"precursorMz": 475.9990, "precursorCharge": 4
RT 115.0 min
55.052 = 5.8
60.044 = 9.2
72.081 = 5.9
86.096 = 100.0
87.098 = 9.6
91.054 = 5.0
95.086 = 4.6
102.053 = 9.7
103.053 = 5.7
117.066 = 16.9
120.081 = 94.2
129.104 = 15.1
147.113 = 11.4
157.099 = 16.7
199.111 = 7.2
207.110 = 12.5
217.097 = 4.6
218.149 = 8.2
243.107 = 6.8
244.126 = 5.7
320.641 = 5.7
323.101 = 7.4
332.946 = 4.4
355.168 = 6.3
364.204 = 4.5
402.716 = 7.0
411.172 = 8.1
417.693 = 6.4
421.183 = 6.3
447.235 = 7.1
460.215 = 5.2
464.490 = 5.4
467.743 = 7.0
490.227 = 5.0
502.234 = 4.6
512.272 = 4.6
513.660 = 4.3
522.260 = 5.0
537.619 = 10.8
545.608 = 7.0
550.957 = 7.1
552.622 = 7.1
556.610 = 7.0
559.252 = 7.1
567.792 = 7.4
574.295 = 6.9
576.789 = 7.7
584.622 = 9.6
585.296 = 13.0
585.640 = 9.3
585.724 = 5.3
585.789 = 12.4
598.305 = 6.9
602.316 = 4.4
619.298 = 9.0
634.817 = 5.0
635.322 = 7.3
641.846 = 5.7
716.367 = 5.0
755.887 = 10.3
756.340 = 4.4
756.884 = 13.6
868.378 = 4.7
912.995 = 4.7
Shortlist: no confident match
Measured neutral mass: 1899.967 Da

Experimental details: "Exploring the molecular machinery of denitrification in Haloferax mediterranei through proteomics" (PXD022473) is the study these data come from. The sample is from Haloferax mediterranei ATCC 33500. Conditions of this sample: strain: R-4 (ATCC 33500); material: membrane fraction (detergent micelles); genotype: wild type; treatment: anaerobic with 50 mM nitrate (denitrifying); time: 6 days anaerobic incubation; medium: 20% salt water with 0.5% yeast extract; extract: Triton X-100 solubilised membrane proteins; method: reversed-phase peptide LC, positive ESI QTOF, Auto MS/MS. Cleaved with trypsin. Fragmentation = CID.